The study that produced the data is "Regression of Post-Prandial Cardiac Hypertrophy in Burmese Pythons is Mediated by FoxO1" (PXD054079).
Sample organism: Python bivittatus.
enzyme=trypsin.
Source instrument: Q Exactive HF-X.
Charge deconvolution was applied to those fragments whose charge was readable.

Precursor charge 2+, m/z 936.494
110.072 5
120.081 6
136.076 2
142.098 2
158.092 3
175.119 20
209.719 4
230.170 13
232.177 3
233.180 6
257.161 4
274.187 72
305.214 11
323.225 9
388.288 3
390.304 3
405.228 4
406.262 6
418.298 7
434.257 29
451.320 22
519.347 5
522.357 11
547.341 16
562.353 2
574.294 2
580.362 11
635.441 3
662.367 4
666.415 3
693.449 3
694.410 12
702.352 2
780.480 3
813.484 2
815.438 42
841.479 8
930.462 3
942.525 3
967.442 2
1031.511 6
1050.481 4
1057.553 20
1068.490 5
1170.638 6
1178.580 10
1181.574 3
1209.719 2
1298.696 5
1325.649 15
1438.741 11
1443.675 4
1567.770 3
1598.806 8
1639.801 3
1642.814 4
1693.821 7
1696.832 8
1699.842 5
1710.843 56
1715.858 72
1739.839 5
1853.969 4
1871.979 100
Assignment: (+304.21)-EIFFTDLQQGDVR
Match probability: 0.99
Modified residues: a TMTpro tag on the N-terminus
Chemical formula: C78[13C]7H131N19[15N]2O26
Explained intensity: 58%
Neutral mass: 1870.973 Da
Ions assigned:
| m/z | ion |
|---|---|
| 175.12 | y1 |
| 274.19 | y2 |
| 574.29 | y5 |
| 702.35 | y6 |
| 815.44 | y7 |
| 930.46 | y8 |
| 1031.51 | y9 |
| 1178.58 | y10 |
| 1325.65 | y11 |
| 1438.74 | y12 |
| 434.26 | b1 |
| 547.34 | b2 |
| 694.41 | b3 |
| 841.48 | b4 |
| 942.53 | b5 |
| 1057.55 | b6 |
| 1170.64 | b7 |
| 1298.70 | b8 |
| 1598.81 | b11 |
| 158.09 | y1-NH3 |
| 257.16 | y2-NH3 |
| 406.26 | a1 |
| 519.35 | a2 |
| 666.42 | a3 |
| 813.48 | a4 |
| 1871.98 | p |
| 120.08 | Imm-F |
| 305.21 | intact tag |